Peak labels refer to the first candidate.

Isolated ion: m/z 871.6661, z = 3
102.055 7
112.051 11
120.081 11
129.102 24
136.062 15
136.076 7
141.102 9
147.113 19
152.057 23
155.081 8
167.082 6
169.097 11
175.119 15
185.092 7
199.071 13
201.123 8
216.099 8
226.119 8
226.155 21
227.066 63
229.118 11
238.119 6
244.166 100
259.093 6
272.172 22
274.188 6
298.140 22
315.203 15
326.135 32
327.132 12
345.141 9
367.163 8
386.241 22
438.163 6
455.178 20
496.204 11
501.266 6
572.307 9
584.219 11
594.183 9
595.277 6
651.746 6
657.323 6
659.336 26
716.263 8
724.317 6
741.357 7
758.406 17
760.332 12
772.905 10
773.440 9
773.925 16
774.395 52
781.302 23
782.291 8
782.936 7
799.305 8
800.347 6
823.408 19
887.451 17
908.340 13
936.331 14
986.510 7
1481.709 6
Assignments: 147.11 y1; 244.17 y2; 315.20 y3; 386.24 y4; 501.27 y5; 572.31 y6; 659.34 y7; 758.41 y8; 887.45 y9; 986.51 y10; 129.10 y1-H2O; 226.16 y2-H2O; 1481.71 y15-H3PO4; 741.36 y15-H3PO4++; 936.33 b8-H3PO4; 345.14 internal-SADA; 594.18 internal-PAS[+79.9663]EE; 102.06 immonium E
Best match: S[+79.9663]DVEENT[+79.9663]VPAS[+79.9663]EEVEVSADAAPK
P(correct): 0.80
Also possible: another sequence or form, 0.20
Observed mass: 2611.976 Da

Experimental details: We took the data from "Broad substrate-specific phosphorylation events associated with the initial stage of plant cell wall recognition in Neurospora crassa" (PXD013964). The sample was obtained from Neurospora crassa. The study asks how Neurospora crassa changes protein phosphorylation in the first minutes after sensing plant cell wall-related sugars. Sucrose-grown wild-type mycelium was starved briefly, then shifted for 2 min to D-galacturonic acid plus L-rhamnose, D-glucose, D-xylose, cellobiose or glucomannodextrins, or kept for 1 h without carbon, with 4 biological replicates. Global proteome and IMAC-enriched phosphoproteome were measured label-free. Sample conditions: strain: FGSC 2489; genotype: wild type; medium: Vogel's salts, pre-grown on 2% sucrose; treatment: glucomannodextrins; dose: 2 mM; time: 2 minute; extract: IMAC phosphopeptide enrichment. The enzyme used for digestion was trypsin. Data were collected on Q Exactive.